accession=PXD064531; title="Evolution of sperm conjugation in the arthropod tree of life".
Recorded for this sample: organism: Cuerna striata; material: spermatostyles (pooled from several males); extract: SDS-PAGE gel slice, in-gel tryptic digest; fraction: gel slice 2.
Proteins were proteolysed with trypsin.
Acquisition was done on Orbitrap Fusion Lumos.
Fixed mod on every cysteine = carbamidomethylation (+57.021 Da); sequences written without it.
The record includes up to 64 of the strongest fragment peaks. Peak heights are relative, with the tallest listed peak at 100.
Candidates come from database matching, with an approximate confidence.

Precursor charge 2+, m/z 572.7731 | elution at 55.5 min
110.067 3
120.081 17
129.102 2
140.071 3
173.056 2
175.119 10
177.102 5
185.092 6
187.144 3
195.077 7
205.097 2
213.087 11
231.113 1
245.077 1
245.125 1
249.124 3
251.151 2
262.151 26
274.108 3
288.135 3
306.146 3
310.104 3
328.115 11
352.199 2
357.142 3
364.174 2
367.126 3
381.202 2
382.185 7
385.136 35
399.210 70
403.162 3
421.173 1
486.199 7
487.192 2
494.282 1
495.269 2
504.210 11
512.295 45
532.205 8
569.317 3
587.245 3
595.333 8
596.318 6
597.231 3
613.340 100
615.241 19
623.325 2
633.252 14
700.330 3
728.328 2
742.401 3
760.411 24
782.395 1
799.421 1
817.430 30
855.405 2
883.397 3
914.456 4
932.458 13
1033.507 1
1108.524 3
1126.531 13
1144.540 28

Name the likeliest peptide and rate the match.
(pyro)-QTDGFTIHSR
Estimated probability: 0.99
Lower-ranked matches: -

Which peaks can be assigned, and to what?
120.081 immonium F, 173.056 int(DG), 175.119 y1, 177.102 int(GF-28), 185.092 a2, 195.077 b2-18, 205.097 int(GF), 213.087 b2, 231.113 int(FT-18), 245.125 y2-17, 249.124 int(FT), 251.151 int(IH), 262.151 y2, 288.135 int(GFT-18), 306.146 int(GFT), 310.104 b3-18, 328.115 b3, 352.199 int(TIH), 357.142 a4, 367.126 b4-18, 381.202 y3-18, 382.185 y3-17, 385.136 b4, 399.210 y3, 421.173 int(TDGF), 494.282 y4-18, 495.269 y4-17, 504.210 a5, 512.295 y4, 532.205 b5, 595.333 y5-18, 596.318 y5-17, 613.340 y5, 615.241 b6-18, 633.252 b6, 728.328 b7-18, 742.401 y6-18, 760.411 y6, 799.421 y7-18, 817.430 y7, 855.405 a8, 883.397 b8, 914.456 y8-18, 932.458 y8, 1033.507 y9, 1144.540 parent

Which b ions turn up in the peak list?
b2, b3, b4, b5, b6 and b8.

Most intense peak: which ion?
Ion y5 is the peak at m/z 613.340: the last 5 residues (TIHSR), charge 1+.

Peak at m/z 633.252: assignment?
The peak at m/z 633.252 is b6: the first 6 residues (QTDGFT), charge 1+.

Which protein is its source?
Radial spoke head protein 9 homolog (g.28612, A0A1B6FI50, Cuerna arida), residues 258 to 267.